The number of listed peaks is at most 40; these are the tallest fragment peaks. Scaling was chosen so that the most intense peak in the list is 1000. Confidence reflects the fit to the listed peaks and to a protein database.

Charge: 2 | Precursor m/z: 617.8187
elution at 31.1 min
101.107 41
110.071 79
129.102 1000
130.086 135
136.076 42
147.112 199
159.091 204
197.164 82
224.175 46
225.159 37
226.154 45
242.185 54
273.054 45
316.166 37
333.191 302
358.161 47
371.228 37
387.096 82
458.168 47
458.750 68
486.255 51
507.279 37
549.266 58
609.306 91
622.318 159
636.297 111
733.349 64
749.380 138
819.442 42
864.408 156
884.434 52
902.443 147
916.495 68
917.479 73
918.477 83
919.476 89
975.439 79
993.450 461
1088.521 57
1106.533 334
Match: KLEDLSSEWK
Confidence in the match: confident, 99%
Alternative assignments: -
Molecular formula: C55H87N13O19; Calculated mass: 1233.6241 Da; Explained intensity: 78%; Protein's organism: Homo sapiens; Observed mass: 1233.623 Da; Order taken from the database: S7-E8
Fragment assignments: 101.11 -> a1, 129.10 -> y1-H2O, 130.09 -> y1-NH3, 147.11 -> y1, 159.09 -> imm. W, 224.18 -> b2-H2O, 225.16 -> b2-NH3, 242.19 -> b2, 316.17 -> y2-NH3, 333.19 -> y2, 358.16 -> LED internal, 371.23 -> b3, 486.26 -> b4, 549.27 -> y4, 609.31 -> prec-NH3^2, 636.30 -> y5, 749.38 -> y6, 864.41 -> y7, 884.43 -> b8-H2O, 902.44 -> b8, 975.44 -> y8-H2O, 993.45 -> y8, 1088.52 -> b9, 1106.53 -> y9

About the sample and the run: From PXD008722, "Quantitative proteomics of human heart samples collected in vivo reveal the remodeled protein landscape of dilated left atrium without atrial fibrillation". The sample was taken from Homo sapiens. Sample details: material: right atrium biopsy; clinical group: mitral valve regurgitation; fraction: 3. Digestion was done with trypsin. The instrument in this experiment was Q Exactive; ions were fragmented by HCD.